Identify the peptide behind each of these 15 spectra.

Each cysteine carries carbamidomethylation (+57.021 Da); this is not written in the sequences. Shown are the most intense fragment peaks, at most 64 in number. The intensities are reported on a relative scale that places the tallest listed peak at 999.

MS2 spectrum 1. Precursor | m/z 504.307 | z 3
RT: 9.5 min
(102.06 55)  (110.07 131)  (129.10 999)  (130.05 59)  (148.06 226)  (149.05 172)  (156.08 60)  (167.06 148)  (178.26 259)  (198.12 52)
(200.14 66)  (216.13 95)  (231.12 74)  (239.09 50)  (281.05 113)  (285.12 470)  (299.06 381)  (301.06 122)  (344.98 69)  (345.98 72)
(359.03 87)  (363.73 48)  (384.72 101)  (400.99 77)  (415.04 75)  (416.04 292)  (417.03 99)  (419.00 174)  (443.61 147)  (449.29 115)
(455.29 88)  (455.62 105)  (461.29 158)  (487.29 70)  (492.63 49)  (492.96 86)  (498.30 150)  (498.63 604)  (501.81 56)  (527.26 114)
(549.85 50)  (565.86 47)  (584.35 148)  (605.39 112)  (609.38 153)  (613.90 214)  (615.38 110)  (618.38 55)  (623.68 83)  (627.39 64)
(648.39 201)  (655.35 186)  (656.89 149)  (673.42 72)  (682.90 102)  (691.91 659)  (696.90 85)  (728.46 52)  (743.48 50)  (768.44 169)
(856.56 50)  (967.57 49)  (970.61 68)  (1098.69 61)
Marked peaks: imm(E) = 102.06, imm(H) = 110.07, y1-H2O = 130.05, y1 = 148.06, b2-H2O = 198.12, internal-AK = 200.14, b2 = 216.13, y2 = 285.12, b7-NH3^2+ = 363.73, y6^2+ = 384.72, prec-H2O^3+ = 498.30, prec-NH3^3+ = 498.63, y4 = 527.26, b10^2+ = 549.85, y10^2+ = 584.35, b11-NH3^2+ = 605.39, b11^2+ = 613.90, b6 = 615.38, y11^2+ = 648.39, y5 = 655.35, b12-H2O^2+ = 673.42, y12-H2O^2+ = 682.90, y12^2+ = 691.91, b7 = 743.48, y6 = 768.44, b8 = 856.56, y8 = 967.57, b10 = 1098.69
Call: KSKSLAKLKNKHE - confident
PTMs: none
Elemental formula: C66H119N21O19
Explained intensity: 47%
Neutral mass: 1509.899 Da

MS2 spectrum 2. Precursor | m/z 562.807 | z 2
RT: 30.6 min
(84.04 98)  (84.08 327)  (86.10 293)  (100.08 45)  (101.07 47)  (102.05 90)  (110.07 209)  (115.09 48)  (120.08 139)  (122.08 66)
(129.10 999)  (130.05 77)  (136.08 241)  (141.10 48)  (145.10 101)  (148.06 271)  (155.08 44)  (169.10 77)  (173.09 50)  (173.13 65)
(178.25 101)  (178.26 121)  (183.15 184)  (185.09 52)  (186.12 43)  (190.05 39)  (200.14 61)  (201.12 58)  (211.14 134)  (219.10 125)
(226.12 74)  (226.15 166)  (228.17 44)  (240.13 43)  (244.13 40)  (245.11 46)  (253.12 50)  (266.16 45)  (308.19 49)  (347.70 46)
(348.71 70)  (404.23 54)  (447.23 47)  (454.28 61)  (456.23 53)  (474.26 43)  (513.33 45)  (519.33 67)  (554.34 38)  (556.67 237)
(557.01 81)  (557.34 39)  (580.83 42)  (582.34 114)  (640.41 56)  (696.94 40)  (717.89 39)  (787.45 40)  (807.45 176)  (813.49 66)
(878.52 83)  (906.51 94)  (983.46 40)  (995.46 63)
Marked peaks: imm(E-H2O) = 84.04, imm(L/I) = 86.10, imm(Q) = 101.07, imm(E) = 102.05, y1-H2O = 130.05, y1 = 148.06, b2 = 185.09, y2 = 219.10, b7^2+ = 404.23, b4 = 454.28, a5 = 554.34, b5 = 582.34, b7 = 807.45, a8 = 878.52, b8 = 906.51
Call: [+42.0106]-AALRQPQVAE - confident
PTMs: acetylation on the N-terminus
Elemental formula: C48H81N15O16
Explained intensity: 26%
Neutral mass: 1123.599 Da

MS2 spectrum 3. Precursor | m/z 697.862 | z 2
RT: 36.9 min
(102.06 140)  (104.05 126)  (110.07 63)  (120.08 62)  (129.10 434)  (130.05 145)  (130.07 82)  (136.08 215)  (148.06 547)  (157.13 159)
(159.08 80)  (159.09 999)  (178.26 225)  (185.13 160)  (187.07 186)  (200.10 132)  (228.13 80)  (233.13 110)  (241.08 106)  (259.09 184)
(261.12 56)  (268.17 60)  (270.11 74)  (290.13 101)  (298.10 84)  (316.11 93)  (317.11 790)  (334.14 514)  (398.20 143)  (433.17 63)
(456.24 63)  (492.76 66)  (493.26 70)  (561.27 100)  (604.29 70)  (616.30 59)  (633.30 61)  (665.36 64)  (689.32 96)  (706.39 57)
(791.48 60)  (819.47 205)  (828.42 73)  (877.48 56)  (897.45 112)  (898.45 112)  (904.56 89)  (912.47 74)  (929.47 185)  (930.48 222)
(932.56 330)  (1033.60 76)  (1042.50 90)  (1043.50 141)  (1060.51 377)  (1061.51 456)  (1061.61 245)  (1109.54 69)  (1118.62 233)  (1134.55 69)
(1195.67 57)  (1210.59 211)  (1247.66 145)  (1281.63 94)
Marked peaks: imm(E) = 102.06, y1-H2O = 130.05, imm(Y) = 136.08, y1 = 148.06, a2 = 157.13, b2 = 185.13, y2-H2O = 259.09, b3-H2O = 268.17, y3-H2O = 316.11, b6 = 706.39, a7 = 791.48, b7 = 819.47, a8 = 904.56, b8 = 932.56, a9 = 1033.60, b9 = 1061.61, y9 = 1109.54, b10 = 1118.62, y10 = 1210.59, b11 = 1247.66, y11 = 1281.63
Call: IATYRTLLEGEE - confident
PTMs: none
Elemental formula: C61H99N15O22
Explained intensity: 33%
Neutral mass: 1393.709 Da

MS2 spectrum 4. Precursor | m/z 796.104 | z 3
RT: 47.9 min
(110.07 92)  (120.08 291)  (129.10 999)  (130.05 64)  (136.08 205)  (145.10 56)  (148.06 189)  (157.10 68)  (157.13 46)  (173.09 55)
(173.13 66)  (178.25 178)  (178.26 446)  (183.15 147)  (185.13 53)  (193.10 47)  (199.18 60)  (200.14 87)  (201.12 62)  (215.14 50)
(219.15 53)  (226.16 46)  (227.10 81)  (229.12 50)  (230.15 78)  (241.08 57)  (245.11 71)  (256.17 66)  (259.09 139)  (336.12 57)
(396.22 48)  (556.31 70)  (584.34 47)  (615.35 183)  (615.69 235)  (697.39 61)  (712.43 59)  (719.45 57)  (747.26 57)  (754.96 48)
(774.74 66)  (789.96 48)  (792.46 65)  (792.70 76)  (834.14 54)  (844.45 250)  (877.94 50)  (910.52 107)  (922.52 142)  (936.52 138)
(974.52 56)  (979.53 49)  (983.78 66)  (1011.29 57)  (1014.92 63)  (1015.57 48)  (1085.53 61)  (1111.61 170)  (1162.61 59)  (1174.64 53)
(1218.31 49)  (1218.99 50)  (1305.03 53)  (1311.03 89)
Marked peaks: y1-H2O = 130.05, y1 = 148.06, a2 = 183.15, b4 = 396.22, y11^2+ = 556.31, y8 = 844.45, b10 = 936.52, y11 = 1111.61, b12 = 1162.61
Call: LPGQPSVTGVPELPGLPSATRALE - fairly confident
PTMs: none
Elemental formula: C106H176N28O34
Explained intensity: 17%
Neutral mass: 2385.290 Da

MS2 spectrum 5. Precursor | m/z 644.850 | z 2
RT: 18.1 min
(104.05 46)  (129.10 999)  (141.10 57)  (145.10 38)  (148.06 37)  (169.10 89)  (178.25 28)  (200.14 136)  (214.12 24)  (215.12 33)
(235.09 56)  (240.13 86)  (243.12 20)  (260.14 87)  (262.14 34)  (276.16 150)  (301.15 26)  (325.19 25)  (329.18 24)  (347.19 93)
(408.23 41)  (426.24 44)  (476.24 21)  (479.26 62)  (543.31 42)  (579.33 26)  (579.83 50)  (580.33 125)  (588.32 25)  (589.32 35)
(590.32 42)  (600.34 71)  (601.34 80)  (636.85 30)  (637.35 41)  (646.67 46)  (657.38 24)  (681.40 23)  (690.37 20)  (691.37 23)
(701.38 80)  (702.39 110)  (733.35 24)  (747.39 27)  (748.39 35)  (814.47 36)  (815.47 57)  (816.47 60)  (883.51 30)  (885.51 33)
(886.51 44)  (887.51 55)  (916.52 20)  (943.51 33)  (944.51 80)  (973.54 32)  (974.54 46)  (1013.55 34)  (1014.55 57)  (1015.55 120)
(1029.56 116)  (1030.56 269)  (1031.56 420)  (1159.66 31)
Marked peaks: imm(M) = 104.05, y1 = 148.06, b2-NH3 = 243.12, b2 = 260.14, y2 = 276.16, y3-H2O = 329.18, y3 = 347.19, y5 = 543.31, y12^2+ = 579.33, b6 = 588.32, y6 = 600.34, y7 = 701.38, y8 = 814.47, y9 = 885.51, b11 = 1013.55, y11 = 1029.56
Call: MKGSAITGPVAKE - confident
PTMs: none
Elemental formula: C55H97N15O18S
Explained intensity: 19%
Neutral mass: 1287.685 Da

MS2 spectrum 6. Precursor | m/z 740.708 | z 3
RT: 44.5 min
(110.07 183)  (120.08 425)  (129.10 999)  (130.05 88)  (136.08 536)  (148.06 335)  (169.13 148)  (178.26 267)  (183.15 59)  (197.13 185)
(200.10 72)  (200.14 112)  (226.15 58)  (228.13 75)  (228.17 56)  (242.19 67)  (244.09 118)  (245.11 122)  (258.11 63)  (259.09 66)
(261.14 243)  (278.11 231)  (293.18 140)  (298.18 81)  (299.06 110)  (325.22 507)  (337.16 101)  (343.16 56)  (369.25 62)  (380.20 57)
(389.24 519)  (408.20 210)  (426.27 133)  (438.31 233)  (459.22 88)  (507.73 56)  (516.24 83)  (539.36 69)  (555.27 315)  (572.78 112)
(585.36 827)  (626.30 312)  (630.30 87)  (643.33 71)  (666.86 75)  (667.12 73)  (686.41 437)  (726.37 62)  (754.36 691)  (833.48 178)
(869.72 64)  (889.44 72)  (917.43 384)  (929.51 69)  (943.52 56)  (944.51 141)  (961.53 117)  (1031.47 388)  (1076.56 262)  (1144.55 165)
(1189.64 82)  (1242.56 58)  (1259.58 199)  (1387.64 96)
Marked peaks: imm(H) = 110.07, imm(F) = 120.08, y1-H2O = 130.05, imm(Y) = 136.08, y1 = 148.06, internal-PV-CO = 169.13, internal-PV = 197.13, b3 = 200.10, internal-NL-CO = 200.14, internal-NL = 228.13, internal-VK = 228.17, internal-KI = 242.19, internal-DQ = 244.09, y2 = 261.14, internal-YN = 278.11, y5^2+ = 293.18, internal-TPV = 298.18, internal-PVK = 325.22, b4 = 337.16, internal-NLD = 343.16, a5 = 380.20, y3 = 389.24, b5 = 408.20, internal-TPVK = 426.27, internal-PVKI = 438.31, b9^2+ = 459.22, b10-NH3^2+ = 507.73, b10^2+ = 516.24, b6 = 555.27, b11^2+ = 572.78, y5 = 585.36, b7 = 626.30, b12^2+ = 630.30, y6 = 686.41, a8 = 726.37, b8 = 754.36, y7 = 833.48, b9 = 917.43, y8-H2O = 943.52, y8-NH3 = 944.51, y8 = 961.53, b10 = 1031.47, y9 = 1076.56, b11 = 1144.55, y10 = 1189.64, b12-NH3 = 1242.56, b12 = 1259.58, b13 = 1387.64
Call: GAAHAFAQYNLDQFTPVKIE - confident
PTMs: none
Elemental formula: C102H150N26O30
Explained intensity: 81%
Neutral mass: 2219.102 Da

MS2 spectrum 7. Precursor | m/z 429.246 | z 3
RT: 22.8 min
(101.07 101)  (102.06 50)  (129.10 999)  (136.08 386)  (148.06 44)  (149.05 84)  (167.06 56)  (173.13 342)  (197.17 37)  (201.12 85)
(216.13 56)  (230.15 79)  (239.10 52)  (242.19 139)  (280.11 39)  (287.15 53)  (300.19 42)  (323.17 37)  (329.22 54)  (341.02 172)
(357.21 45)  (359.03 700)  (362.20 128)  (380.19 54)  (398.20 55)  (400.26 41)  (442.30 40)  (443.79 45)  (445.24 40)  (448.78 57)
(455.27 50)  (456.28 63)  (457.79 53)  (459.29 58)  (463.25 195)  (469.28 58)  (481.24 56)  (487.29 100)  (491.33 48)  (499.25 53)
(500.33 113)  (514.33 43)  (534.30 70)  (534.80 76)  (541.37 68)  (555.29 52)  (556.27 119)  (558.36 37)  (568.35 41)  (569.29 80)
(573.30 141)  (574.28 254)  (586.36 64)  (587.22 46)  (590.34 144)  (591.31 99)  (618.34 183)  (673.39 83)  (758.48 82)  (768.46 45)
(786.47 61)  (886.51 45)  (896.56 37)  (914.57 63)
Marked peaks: imm(Q) = 101.07, imm(E) = 102.06, y1 = 148.06, a2 = 173.13, b2 = 201.12, y9-H2O^2+ = 534.30, y9-NH3^2+ = 534.80, y5 = 673.39, y7 = 886.51
Call: SLQANVQRLKE - fairly confident
PTMs: none
Elemental formula: C54H96N18O18
Explained intensity: 13%
Neutral mass: 1284.716 Da

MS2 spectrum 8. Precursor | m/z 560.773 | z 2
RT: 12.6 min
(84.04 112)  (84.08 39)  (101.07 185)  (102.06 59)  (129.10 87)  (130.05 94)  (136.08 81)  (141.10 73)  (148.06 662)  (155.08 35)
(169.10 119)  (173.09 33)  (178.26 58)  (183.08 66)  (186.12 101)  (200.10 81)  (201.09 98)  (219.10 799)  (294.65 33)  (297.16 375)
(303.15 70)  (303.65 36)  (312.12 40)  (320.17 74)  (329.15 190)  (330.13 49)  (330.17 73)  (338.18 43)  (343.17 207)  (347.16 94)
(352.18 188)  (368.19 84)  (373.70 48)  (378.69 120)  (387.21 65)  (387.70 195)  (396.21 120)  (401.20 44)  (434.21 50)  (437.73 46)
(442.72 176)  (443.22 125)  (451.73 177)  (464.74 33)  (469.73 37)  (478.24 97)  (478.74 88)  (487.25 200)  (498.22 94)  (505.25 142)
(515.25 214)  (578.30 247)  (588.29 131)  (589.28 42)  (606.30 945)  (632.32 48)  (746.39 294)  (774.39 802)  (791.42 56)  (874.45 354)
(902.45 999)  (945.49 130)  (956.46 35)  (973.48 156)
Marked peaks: imm(E-H2O) = 84.04, imm(Q) = 101.07, imm(E) = 102.06, y1-H2O = 130.05, imm(Y) = 136.08, internal-PA-CO = 141.10, y1 = 148.06, internal-PA = 169.10, internal-AQ = 200.10, y2-H2O = 201.09, y2 = 219.10, b5-H2O^2+ = 294.65, internal-PAQ = 297.16, b2-NH3 = 303.15, b5^2+ = 303.65, b2 = 320.17, y3-H2O = 329.15, y3-NH3 = 330.13, b6-H2O^2+ = 343.17, y3 = 347.16, b6^2+ = 352.18, internal-PAQA = 368.19, b7-H2O^2+ = 378.69, b7^2+ = 387.70, b8-H2O^2+ = 442.72, b8-NH3^2+ = 443.22, b8^2+ = 451.73, b9-H2O^2+ = 478.24, b9-NH3^2+ = 478.74, b9^2+ = 487.25, y5-NH3 = 498.22, b4 = 505.25, y5 = 515.25, a5 = 578.30, b5-H2O = 588.29, b5 = 606.30, a7 = 746.39, b7 = 774.39, a8 = 874.45, b8 = 902.45, a9 = 945.49, b9-NH3 = 956.46, b9 = 973.48
Call: YRGQTPAQAE - confident
PTMs: none
Elemental formula: C47H73N15O17
Explained intensity: 89%
Neutral mass: 1119.531 Da

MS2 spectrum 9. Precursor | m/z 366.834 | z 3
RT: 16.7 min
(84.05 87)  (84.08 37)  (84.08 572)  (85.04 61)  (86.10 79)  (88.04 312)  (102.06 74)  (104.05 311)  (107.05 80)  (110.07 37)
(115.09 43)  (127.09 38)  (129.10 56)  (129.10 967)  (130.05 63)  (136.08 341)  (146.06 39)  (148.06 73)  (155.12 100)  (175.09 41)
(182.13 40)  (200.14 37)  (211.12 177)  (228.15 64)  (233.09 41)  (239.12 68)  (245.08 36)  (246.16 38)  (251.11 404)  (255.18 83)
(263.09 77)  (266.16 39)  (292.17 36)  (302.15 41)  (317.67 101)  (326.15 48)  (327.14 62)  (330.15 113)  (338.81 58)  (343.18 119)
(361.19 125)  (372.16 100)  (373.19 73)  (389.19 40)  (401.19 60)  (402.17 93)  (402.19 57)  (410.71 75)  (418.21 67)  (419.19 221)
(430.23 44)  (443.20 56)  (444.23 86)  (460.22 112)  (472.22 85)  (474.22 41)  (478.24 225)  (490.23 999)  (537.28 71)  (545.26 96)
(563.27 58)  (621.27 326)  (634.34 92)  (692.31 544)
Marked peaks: imm(E-H2O) = 84.05, imm(K-NH3) = 84.08, a1 = 88.04, imm(E) = 102.06, imm(M) = 104.05, y1-H2O = 130.05, imm(Y) = 136.08, y1 = 148.06, internal-KA = 200.14, internal-AR = 228.15, y2-H2O = 245.08, a2 = 251.11, y2 = 263.09, internal-YK = 292.17, internal-ARD = 343.18, b3-H2O = 389.19, y3-H2O = 401.19, y3-NH3 = 402.17, y7-NH3^2+ = 402.19, y7^2+ = 410.71, y3 = 419.19, internal-AMAR = 430.23, b4-H2O = 460.22, y4-H2O = 472.22, internal-MARD = 474.22, b4 = 478.24, y4 = 490.23, y5 = 621.27, y6 = 692.31
Call: DYKAMARDE - confident
PTMs: none
Elemental formula: C45H71N13O17S
Explained intensity: 63%
Neutral mass: 1097.480 Da

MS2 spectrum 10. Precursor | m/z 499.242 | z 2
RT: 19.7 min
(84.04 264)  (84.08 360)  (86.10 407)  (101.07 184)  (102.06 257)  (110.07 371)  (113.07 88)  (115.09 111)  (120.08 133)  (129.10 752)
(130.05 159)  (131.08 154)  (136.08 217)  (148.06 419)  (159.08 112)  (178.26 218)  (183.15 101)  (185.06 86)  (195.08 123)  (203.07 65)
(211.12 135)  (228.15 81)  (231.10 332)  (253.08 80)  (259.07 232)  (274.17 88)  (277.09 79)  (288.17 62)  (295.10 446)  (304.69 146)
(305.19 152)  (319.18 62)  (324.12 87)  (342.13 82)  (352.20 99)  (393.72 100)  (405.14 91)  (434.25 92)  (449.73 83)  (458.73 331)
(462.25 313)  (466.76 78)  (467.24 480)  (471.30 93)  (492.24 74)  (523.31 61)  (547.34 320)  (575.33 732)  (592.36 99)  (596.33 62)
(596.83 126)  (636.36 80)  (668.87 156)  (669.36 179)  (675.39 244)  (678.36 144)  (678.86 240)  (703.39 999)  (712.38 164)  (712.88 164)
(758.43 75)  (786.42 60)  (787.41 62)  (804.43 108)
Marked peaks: imm(E-H2O) = 84.04, imm(L/I) = 86.10, imm(Q) = 101.07, imm(E) = 102.06, y1-H2O = 130.05, imm(Y) = 136.08, y1 = 148.06, b2-NH3 = 211.12, b2 = 228.15, y2-CH4SO = 231.10, y2-H2O = 277.09, b5^2+ = 288.17, y2 = 295.10, b6^2+ = 352.20, y3-H2O = 405.14, a4 = 434.25, b4 = 462.25, prec-CH4SO^2+ = 467.24, a5 = 547.34, b5 = 575.33, a6 = 675.39, b6 = 703.39, b7-CH4SO = 786.42
Call: ARYALQM[+15.9949]E - confident
PTMs: oxidation on M7
Elemental formula: C42H68N12O14S
Explained intensity: 52%
Neutral mass: 996.469 Da

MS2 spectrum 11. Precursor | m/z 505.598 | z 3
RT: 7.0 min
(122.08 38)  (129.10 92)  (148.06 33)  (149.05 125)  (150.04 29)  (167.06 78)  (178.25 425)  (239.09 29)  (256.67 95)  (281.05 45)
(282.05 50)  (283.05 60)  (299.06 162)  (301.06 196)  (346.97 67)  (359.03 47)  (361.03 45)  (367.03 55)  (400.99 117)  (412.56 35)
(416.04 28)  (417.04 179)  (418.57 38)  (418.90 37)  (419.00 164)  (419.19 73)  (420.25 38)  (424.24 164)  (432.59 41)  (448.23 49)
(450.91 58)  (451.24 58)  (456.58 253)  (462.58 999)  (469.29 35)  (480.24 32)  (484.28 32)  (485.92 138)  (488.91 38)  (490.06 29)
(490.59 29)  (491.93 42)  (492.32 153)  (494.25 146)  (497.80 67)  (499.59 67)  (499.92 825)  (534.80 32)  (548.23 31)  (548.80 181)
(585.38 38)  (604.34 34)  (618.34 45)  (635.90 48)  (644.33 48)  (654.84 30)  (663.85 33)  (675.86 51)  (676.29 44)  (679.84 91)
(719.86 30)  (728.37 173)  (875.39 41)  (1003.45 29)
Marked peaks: y1 = 148.06, b4^2+ = 256.67, y3 = 419.19, b7^2+ = 420.25, b8^2+ = 484.28, prec-H2O^3+ = 499.59, prec-NH3^3+ = 499.92, y4 = 548.23, b9^2+ = 548.80, b10-NH3^2+ = 618.34, y10^2+ = 644.33, b11-NH3^2+ = 675.86, y5 = 676.29, y11^2+ = 679.84, y7 = 875.39, y8 = 1003.45
Call: RAKRQAQQERDE - confident
PTMs: none
Elemental formula: C59H103N25O22
Explained intensity: 26%
Neutral mass: 1513.772 Da

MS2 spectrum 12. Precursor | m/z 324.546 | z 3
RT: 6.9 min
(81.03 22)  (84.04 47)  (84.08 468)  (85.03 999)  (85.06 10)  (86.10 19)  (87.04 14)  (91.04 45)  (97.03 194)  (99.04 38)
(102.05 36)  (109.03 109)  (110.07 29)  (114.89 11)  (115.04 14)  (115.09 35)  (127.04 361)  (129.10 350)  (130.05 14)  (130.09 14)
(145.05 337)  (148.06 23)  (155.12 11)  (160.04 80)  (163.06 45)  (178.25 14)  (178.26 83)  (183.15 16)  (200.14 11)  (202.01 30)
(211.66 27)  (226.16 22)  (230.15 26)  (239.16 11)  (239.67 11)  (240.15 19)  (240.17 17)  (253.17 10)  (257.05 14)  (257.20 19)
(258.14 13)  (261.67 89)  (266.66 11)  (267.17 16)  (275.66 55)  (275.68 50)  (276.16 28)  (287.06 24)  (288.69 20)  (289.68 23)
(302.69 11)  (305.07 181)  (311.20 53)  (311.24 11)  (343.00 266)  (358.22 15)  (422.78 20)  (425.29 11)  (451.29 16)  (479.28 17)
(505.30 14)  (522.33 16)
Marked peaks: imm(E-H2O) = 84.04, imm(K-NH3) = 84.08, imm(L/I) = 86.10, imm(E) = 102.05, b2^2+ = 129.10, y1-H2O = 130.05, y1 = 148.06, b2-NH3 = 240.17, b2 = 257.20, y2-H2O = 258.14, y2 = 276.16, y6^2+ = 358.22, y4 = 505.30
Call: KKPLTKKE - fairly confident
PTMs: none
Elemental formula: C44H82N12O12
Explained intensity: 23%
Neutral mass: 970.616 Da

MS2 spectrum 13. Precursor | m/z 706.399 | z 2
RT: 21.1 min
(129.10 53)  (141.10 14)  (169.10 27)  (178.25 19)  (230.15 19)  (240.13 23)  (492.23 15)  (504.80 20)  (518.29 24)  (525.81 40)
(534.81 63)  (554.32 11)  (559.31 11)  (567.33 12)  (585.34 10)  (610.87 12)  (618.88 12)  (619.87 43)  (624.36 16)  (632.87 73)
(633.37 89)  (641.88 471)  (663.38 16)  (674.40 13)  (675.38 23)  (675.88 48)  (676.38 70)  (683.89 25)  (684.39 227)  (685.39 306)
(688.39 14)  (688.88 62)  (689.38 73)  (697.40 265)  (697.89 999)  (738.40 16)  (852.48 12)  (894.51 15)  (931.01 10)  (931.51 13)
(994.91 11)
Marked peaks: a2 = 141.10, b2 = 169.10, y4 = 518.29, b8^2+ = 525.81, b9-H2O^2+ = 567.33, b10-NH3^2+ = 624.36, b10^2+ = 632.87, b10^2+ 13C = 633.37, y5 = 674.40, prec-H2O^2+ = 697.40, prec-NH3^2+ = 697.89, b6 = 738.40, b7 = 894.51
Call: APQVWRRRTLE - confident
PTMs: none
Elemental formula: C62H102N22O16
Explained intensity: 49%
Neutral mass: 1410.783 Da

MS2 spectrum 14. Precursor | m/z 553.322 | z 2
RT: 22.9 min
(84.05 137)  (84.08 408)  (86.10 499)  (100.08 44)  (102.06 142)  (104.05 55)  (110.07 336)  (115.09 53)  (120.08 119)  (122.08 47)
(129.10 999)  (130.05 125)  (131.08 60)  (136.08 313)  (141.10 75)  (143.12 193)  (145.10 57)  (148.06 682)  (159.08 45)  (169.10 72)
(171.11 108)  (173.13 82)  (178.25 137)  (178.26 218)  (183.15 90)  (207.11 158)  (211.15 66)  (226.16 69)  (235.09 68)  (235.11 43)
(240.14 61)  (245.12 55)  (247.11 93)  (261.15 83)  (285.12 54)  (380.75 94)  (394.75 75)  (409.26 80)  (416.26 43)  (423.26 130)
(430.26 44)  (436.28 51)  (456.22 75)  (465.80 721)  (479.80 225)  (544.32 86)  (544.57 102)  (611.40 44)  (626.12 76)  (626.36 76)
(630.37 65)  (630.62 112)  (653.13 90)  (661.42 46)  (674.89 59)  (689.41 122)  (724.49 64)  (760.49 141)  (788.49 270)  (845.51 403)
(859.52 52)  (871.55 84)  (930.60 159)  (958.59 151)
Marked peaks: imm(E-H2O) = 84.05, imm(K-NH3) = 84.08, imm(L/I) = 86.10, imm(E) = 102.06, y1-H2O = 130.05, imm(Y) = 136.08, y1 = 148.06, a2 = 207.11, b2 = 235.11, y2 = 261.15, b7^2+ = 394.75, b8^2+ = 423.26, y8^2+ = 436.28, b9^2+ = 479.80, prec-H2O^2+ = 544.32, a6 = 661.42, b6 = 689.41, a7 = 760.49, b7 = 788.49, b8 = 845.51, y8 = 871.55, a9 = 930.60, b9 = 958.59
Call: AYKRGLVGIE - confident
PTMs: none
Elemental formula: C50H84N14O14
Explained intensity: 47%
Neutral mass: 1104.629 Da

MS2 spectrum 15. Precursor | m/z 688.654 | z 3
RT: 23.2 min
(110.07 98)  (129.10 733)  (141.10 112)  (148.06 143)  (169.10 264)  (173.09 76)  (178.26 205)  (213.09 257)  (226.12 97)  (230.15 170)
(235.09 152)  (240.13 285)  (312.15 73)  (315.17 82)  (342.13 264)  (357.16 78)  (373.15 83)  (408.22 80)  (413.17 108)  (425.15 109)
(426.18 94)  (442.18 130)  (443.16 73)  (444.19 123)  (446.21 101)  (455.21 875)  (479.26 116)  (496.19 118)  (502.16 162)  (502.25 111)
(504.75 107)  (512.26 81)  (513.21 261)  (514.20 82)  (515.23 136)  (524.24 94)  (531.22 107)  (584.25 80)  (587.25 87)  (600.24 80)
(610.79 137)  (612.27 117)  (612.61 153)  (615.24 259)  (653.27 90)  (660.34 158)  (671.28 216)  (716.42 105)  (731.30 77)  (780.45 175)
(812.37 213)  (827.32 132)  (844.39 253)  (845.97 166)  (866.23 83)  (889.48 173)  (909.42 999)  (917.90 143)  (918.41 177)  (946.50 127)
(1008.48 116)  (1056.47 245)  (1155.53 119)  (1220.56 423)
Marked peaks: imm(H) = 110.07, y1 = 148.06, b2 = 230.15, internal-PDV = 312.15, internal-PED = 342.13, y8-H2O^2+ = 446.21, y8^2+ = 455.21, internal-PEDC = 502.16, y9^2+ = 504.75, y4 = 512.26, y11^2+ = 610.79, y16^3+ = 612.27, y16^3+ 13C = 612.61, internal-PEDCI = 615.24, b6 = 731.30, y7 = 812.37, b7 = 844.39, y8 = 909.42, y16^2+ = 917.90, y16^2+ 13C = 918.41, y9 = 1008.48, b9 = 1056.47, b10 = 1155.53, y11 = 1220.56
Call: TKPEDCIPDVPGNEHARE - fairly confident
PTMs: only the fixed ones
Elemental formula: C85H134N26O32S
Explained intensity: 49%
Neutral mass: 2062.940 Da

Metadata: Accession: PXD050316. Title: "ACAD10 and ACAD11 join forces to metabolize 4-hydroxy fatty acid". Taxonomy: Homo sapiens. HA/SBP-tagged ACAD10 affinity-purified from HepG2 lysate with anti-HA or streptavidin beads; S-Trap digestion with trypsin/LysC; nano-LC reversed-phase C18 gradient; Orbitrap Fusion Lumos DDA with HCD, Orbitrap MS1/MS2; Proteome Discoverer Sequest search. Recorded for this sample: material: cell lysate affinity pull-down; extract: anti-HA pull-down. The fragmentation method was HCD, and the measurements were made on Orbitrap Fusion Lumos.